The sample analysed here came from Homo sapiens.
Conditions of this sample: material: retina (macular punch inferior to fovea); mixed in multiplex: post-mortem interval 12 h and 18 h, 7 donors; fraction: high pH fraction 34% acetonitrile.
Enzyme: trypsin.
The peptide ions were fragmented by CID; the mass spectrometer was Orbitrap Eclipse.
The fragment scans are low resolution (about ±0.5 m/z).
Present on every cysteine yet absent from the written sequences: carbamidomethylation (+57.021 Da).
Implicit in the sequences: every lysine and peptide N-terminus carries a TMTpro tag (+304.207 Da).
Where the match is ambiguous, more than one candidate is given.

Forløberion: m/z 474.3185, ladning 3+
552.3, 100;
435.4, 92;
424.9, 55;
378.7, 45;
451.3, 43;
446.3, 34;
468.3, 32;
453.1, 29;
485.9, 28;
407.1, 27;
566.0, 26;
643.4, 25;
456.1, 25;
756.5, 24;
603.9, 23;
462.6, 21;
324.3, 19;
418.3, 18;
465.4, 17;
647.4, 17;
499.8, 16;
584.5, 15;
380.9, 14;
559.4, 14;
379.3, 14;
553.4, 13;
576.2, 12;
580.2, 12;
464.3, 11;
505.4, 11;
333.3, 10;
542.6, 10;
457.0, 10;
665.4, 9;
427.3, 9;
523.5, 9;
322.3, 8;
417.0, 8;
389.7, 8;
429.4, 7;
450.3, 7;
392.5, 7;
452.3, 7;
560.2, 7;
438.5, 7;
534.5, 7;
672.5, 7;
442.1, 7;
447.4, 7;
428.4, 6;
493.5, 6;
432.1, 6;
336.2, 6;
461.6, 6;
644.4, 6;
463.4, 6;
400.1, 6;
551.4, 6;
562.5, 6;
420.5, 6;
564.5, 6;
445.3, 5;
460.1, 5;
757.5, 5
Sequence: IPQILTK
Confidence in the match: 98%
Elemental formula: C54[13C]14H119N11[15N]4O16
Cleavages seen: 5 of 6
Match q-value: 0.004
From protein: Damage-control phosphatase ARMT1 (ARMT1, Q9H993)
Location: 25-31
Protein's organism: Homo sapiens
Precursor neutral mass: 1419.934 Da
Order not shown by the fragments: P2-Q3
Matched peaks: [(552.3, "y2"), (435.4, "b5²⁺"), (378.7, "b4²⁺"), (451.3, "y1"), (468.3, "prec-H2O³⁺"), (485.9, "b6²⁺"), (643.4, "b3"), (756.5, "b4"), (418.3, "b1"), (647.4, "y3-H2O"), (553.4, "y2 isotope"), (333.3, "y3²⁺"), (665.4, "y3"), (452.3, "y1 isotope"), (644.4, "b3 isotope"), (757.5, "b4 isotope")]